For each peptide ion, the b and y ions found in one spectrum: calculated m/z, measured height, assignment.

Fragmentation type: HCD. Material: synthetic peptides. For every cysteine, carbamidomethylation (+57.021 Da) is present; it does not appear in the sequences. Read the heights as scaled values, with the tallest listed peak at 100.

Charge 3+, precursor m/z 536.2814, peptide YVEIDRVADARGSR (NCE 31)
pico 175.12 intens. 1 = y1
pico 263.14 intens. 1 = b2
pico 273.66 intens. 100 = y5(2+)
pico 494.28 intens. 1 = y9(2+)
pico 672.85 intens. 3 = y12(2+)
pico 673.35 intens. 1 = b12(2+)
pico 1061.53 intens. 19 = b9

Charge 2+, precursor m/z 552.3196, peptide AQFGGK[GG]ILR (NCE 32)
pico 175.12 intens. 10 = y1
pico 200.10 intens. 39 = b2
pico 288.20 intens. 6 = y2
pico 322.22 intens. 2 = y4(2+)
pico 347.17 intens. 3 = b3
pico 350.73 intens. 3 = y5(2+)
pico 379.24 intens. 3 = y6(2+)
pico 401.29 intens. 5 = y3
pico 452.77 intens. 14 = y7(2+)
pico 516.80 intens. 1 = y8(2+)
pico 643.42 intens. 4 = y4
pico 700.45 intens. 11 = y5
pico 757.47 intens. 54 = y6
pico 904.54 intens. 100 = y7

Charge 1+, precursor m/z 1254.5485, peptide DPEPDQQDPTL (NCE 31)
pico 213.09 intens. 42 = b2
pico 233.15 intens. 7 = y2
pico 330.20 intens. 53 = y3
pico 342.13 intens. 46 = b3
pico 445.23 intens. 15 = y4
pico 554.21 intens. 21 = b5
pico 573.29 intens. 11 = y5
pico 682.27 intens. 46 = b6
pico 701.35 intens. 5 = y6
pico 810.33 intens. 68 = b7
pico 913.43 intens. 100 = y8
pico 925.35 intens. 91 = b8
pico 1042.47 intens. 4 = y9
pico 1123.45 intens. 6 = b10
pico 1139.52 intens. 5 = y10

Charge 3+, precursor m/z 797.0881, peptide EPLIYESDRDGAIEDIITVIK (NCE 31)
pico 147.11 intens. 10 = y1
pico 227.10 intens. 3 = b2
pico 260.20 intens. 18 = y2
pico 340.19 intens. 6 = b3
pico 359.27 intens. 7 = y3
pico 453.27 intens. 4 = b4
pico 460.31 intens. 13 = y4
pico 573.40 intens. 7 = y5
pico 686.48 intens. 7 = y6
pico 721.91 intens. 5 = y13(2+)
pico 745.38 intens. 3 = b6
pico 779.43 intens. 3 = y14(2+)
pico 801.51 intens. 9 = y7
pico 822.94 intens. 22 = y15(2+)
pico 852.39 intens. 2 = b15(2+)
pico 887.47 intens. 38 = y16(2+)
pico 930.55 intens. 14 = y8
pico 969.00 intens. 100 = y17(2+)
pico 1025.54 intens. 21 = y18(2+)
pico 1043.63 intens. 4 = y9
pico 1082.08 intens. 10 = y19(2+)
pico 1171.69 intens. 2 = y11

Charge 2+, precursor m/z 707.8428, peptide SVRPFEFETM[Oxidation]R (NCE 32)
pico 175.12 intens. 52 = y1
pico 187.11 intens. 26 = b2
pico 343.21 intens. 100 = b3
pico 423.20 intens. 16 = y3
pico 432.22 intens. 3 = b7(2+)
pico 496.75 intens. 5 = b8(2+)
pico 536.74 intens. 12 = y8(2+)
pico 547.27 intens. 8 = b9(2+)
pico 587.33 intens. 5 = b5
pico 614.79 intens. 3 = y9(2+)
pico 699.31 intens. 37 = y5
pico 716.37 intens. 48 = b6
pico 828.36 intens. 4 = y6
pico 863.44 intens. 14 = b7
pico 975.42 intens. 4 = y7
pico 992.48 intens. 60 = b8
pico 1072.48 intens. 41 = y8
pico 1093.53 intens. 18 = b9
pico 1240.57 intens. 8 = b10

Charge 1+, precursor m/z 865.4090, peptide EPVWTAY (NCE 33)
pico 182.08 intens. 45 = y1
pico 227.10 intens. 33 = b2
pico 253.12 intens. 42 = y2
pico 326.17 intens. 100 = b3
pico 354.17 intens. 30 = y3
pico 512.25 intens. 86 = b4
pico 540.25 intens. 39 = y4
pico 613.30 intens. 39 = b5
pico 684.34 intens. 25 = b6

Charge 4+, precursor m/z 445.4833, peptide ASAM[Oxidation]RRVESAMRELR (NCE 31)
pico 159.08 intens. 36 = b2
pico 175.12 intens. 82 = y1
pico 287.18 intens. 6 = y4(2+)
pico 288.20 intens. 100 = y2
pico 345.18 intens. 16 = b6(2+)
pico 388.22 intens. 12 = y6(2+)
pico 394.71 intens. 4 = b7(2+)
pico 416.23 intens. 40 = y10(3+)
pico 417.25 intens. 42 = y3
pico 431.73 intens. 66 = y7(2+)
pico 454.90 intens. 22 = b12(3+)
pico 459.23 intens. 24 = b8(2+)
pico 468.26 intens. 12 = y11(3+)
pico 496.25 intens. 30 = y8(2+)
pico 497.91 intens. 42 = b13(3+)
pico 502.75 intens. 22 = b9(2+)
pico 535.60 intens. 92 = b14(3+)
pico 538.27 intens. 64 = b10(2+)
pico 545.79 intens. 38 = y9(2+)
pico 603.79 intens. 8 = b11(2+)

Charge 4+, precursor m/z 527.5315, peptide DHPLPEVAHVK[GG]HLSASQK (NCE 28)
pico 147.11 intens. 3 = y1
pico 253.09 intens. 82 = b2
pico 275.17 intens. 1 = y2
pico 317.18 intens. 2 = y6(2+)
pico 345.17 intens. 1 = b6(2+)
pico 350.15 intens. 1 = b3
pico 362.20 intens. 2 = y3
pico 385.71 intens. 2 = y7(2+)
pico 416.90 intens. 4 = y10(3+)
pico 433.24 intens. 4 = y4
pico 440.58 intens. 3 = y11(3+)
pico 463.23 intens. 5 = b4
pico 473.60 intens. 5 = y12(3+)
pico 492.26 intens. 4 = b12(3+)
pico 506.78 intens. 4 = y8(2+)
pico 520.27 intens. 15 = y5
pico 529.95 intens. 4 = b13(3+)
pico 548.28 intens. 1 = b10(2+)
pico 548.97 intens. 42 = y14(3+)
pico 556.31 intens. 5 = y9(2+)
pico 586.66 intens. 5 = y15(3+)
pico 611.65 intens. 3 = b16(3+)
pico 619.01 intens. 40 = y16(3+)
pico 624.84 intens. 13 = y10(2+)
pico 633.36 intens. 7 = y6
pico 654.34 intens. 2 = b17(3+)
pico 660.36 intens. 10 = y11(2+)
pico 689.33 intens. 8 = b6
pico 709.90 intens. 6 = y12(2+)
pico 737.88 intens. 3 = b12(2+)
pico 770.42 intens. 3 = y7
pico 774.42 intens. 2 = y13(2+)
pico 788.39 intens. 2 = b7
pico 794.42 intens. 2 = b13(2+)
pico 822.94 intens. 100 = y14(2+)
pico 859.43 intens. 3 = b8
pico 879.49 intens. 4 = y15(2+)
pico 1012.55 intens. 2 = y8

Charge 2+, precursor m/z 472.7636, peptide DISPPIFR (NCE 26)
pico 175.12 intens. 4 = y1
pico 229.12 intens. 31 = b2
pico 266.67 intens. 5 = y4(2+)
pico 315.19 intens. 51 = y5(2+)
pico 316.15 intens. 12 = b3
pico 322.19 intens. 2 = y2
pico 358.71 intens. 21 = y6(2+)
pico 435.27 intens. 2 = y3
pico 532.32 intens. 33 = y4
pico 629.38 intens. 53 = y5
pico 716.41 intens. 100 = y6

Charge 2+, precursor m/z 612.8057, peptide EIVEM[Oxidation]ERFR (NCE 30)
pico 175.12 intens. 72 = y1
pico 243.13 intens. 100 = b2
pico 322.19 intens. 38 = y2
pico 342.20 intens. 20 = b3
pico 377.69 intens. 52 = y5(2+)
pico 442.21 intens. 7 = y6(2+)
pico 471.24 intens. 5 = b4
pico 478.29 intens. 71 = y3
pico 491.74 intens. 30 = y7(2+)
pico 548.28 intens. 64 = y8(2+)
pico 607.33 intens. 7 = y4
pico 883.41 intens. 10 = y6
pico 903.42 intens. 10 = b7
pico 982.48 intens. 10 = y7
pico 1050.49 intens. 18 = b8

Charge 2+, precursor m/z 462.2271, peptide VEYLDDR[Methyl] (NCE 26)
pico 189.13 intens. 6 = y1
pico 229.12 intens. 47 = b2
pico 266.64 intens. 2 = y4(2+)
pico 304.16 intens. 17 = y2
pico 348.17 intens. 5 = y5(2+)
pico 392.18 intens. 5 = b3
pico 419.19 intens. 19 = y3
pico 532.27 intens. 23 = y4
pico 695.34 intens. 100 = y5
pico 824.38 intens. 22 = y6

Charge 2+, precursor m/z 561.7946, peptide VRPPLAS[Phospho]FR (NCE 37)
pico 175.12 intens. 54 = y1
pico 256.18 intens. 100 = b2
pico 322.19 intens. 27 = y2
pico 434.21 intens. 3 = y7(2+)
pico 563.37 intens. 16 = b5
pico 634.40 intens. 7 = b6